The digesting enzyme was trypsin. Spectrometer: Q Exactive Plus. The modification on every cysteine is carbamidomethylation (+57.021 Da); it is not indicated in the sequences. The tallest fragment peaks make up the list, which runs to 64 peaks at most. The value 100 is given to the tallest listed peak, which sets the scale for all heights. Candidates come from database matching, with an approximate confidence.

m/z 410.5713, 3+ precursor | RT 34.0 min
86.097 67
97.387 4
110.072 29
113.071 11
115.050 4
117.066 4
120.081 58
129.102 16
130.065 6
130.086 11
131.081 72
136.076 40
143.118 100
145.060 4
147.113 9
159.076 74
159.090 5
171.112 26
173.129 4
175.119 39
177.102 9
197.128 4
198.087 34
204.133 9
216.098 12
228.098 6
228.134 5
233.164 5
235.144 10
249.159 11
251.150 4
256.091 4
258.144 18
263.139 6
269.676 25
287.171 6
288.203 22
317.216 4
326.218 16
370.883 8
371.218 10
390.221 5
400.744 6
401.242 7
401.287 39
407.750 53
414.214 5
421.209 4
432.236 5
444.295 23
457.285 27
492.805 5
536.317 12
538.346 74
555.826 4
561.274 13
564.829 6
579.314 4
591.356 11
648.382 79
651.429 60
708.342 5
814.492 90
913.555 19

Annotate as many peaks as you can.
m/z 175.119: y1 +R
m/z 288.203: y2 +L
m/z 401.287: y3 +L
m/z 538.346: y4 +H
m/z 269.676: y4++
m/z 651.429: y5 +L
m/z 326.218: y5++
m/z 814.492: y6 +Y
m/z 407.750: y6++
m/z 913.555: y7 +V
m/z 457.285: y7++
m/z 492.805: y8++ +A
m/z 536.317: y9++ +S
m/z 564.829: y10++ +G
m/z 159.076: b2 +TG
m/z 555.826: y10-H2O++
m/z 228.098: b3-H2O
m/z 131.081: a2
m/z 117.066: int GS-CO
m/z 143.118: int AV-CO
m/z 145.060: int GS
m/z 171.112: int AV
m/z 198.087: int GSA-H2O
m/z 216.098: int GSA
m/z 235.144: int VY-CO
m/z 251.150: int LH
m/z 258.144: int SAV
m/z 263.139: int VY
m/z 414.214: int YLH
m/z 421.209: int SAVY
m/z 86.097: L/I immonium
m/z 110.072: H immonium
m/z 136.076: Y immonium

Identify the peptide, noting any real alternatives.
TGSAVYLHLLR
Confidence: secure
Runners-up: nothing close

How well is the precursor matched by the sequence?
theoretical_mz=410.5715; error=-0.6 ppm.

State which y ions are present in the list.
y1, y2, y3, y4, y5, y6, y7, y8, y9 and y10.

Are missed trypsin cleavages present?
No.

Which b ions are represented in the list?
b2.